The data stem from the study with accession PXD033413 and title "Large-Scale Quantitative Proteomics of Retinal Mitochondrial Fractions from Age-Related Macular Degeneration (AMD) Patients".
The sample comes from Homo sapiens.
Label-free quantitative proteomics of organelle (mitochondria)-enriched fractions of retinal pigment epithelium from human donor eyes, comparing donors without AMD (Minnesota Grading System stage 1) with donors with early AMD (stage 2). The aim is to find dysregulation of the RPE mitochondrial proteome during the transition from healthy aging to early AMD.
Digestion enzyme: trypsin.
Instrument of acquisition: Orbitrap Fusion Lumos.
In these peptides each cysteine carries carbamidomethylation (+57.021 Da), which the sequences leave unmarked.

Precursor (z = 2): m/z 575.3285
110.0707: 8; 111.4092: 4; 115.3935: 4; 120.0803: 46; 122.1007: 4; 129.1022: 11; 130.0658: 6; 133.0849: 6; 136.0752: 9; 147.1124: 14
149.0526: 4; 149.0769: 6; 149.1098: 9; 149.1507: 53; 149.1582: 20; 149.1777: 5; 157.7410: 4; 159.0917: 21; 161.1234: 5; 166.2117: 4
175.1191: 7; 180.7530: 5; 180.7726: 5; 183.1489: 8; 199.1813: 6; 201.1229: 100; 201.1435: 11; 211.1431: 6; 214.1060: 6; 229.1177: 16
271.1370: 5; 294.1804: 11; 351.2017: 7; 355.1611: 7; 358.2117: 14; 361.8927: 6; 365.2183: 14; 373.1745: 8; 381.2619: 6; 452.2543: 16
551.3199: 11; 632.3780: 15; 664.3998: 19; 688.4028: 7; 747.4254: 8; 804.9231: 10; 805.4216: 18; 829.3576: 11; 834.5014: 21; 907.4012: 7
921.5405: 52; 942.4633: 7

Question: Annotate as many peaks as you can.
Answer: imm. F (120.0803); y(1)-H2O+ (129.1022); y(1)+ (147.1124); a(2)+ (201.1229); b(2)+ (229.1177); y(2)+ (294.1804); b(4)-H2O+ (355.1611); y(3)+ (365.2183); b(4)+ (373.1745); y(4)+ (452.2543); y(5)+ (551.3199); y(6)+ (664.3998); y(8)+ (834.5014); y(9)+ (921.5405)

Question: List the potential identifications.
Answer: DLSGLLVSAFK
P(correct): 99%